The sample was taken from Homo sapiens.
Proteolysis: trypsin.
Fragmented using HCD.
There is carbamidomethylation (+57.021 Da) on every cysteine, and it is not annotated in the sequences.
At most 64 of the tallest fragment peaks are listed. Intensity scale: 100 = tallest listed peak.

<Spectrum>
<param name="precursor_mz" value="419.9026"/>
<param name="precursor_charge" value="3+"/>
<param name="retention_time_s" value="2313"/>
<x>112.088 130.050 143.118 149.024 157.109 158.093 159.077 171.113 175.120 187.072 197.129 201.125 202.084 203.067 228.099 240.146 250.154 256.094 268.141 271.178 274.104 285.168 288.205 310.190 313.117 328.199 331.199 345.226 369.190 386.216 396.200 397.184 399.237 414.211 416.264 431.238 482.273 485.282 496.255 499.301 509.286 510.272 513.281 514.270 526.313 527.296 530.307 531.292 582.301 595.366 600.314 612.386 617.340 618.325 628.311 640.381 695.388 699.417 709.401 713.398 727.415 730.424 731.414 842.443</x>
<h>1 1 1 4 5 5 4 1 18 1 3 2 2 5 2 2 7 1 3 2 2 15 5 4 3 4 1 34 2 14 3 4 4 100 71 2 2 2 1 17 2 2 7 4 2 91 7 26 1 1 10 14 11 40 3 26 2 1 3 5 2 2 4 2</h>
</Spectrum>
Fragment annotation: y1 +R at 175.12, y2 +L at 288.21, y3 +G at 345.23, y4 +A at 416.26, y5 +N[Deamidated] at 531.29, y6 +S at 618.33, y7 +L at 731.41, b2 +RQ at 285.17, b3 +E at 414.21, b4 +I at 527.30, b5 +L at 640.38, b6 +S at 727.42, b7 +N[Deamidated] at 842.44, y1-H2O at 157.11, y1-NH3 at 158.09, y2-NH3 at 271.18, y3-NH3 at 328.20, y4-NH3 at 399.24, y5-NH3 at 514.27, y6-H2O at 600.31, y7-H2O at 713.40, b2-NH3 at 268.14, b3-H2O at 396.20, b3-NH3 at 397.18, b4-H2O at 509.29, b4-NH3 at 510.27, b6-H2O at 709.40, a3 at 386.22, a4 at 499.30, a5 at 612.39, a6 at 699.42, internal-GL-CO at 143.12, internal-N[Deamidated]A-CO at 159.08, internal-GL at 171.11, internal-N[Deamidated]A at 187.07, internal-LS at 201.13, internal-SN[Deamidated] at 203.07, internal-SN[Deamidated]A-H2O at 256.09, internal-SN[Deamidated]A at 274.10, R-NH3 immonium at 112.09
Peptide call: RQEILSN[Deamidated]AGLR 0.99
Mods: deamidation on N7
Chemical formula: C52H92N18O18
Monoisotopic mass: 1256.6837 Da
Precursor error: +1.8 ppm
Explained intensity: 88%
Bonds covered: 9 of 10
Protein: Probable bifunctional dTTP/UTP pyrophosphatase/methyltransferase protein (ASMTL, O95671)
Protein positions: 24-34
Stretches of unproven order: R1-Q2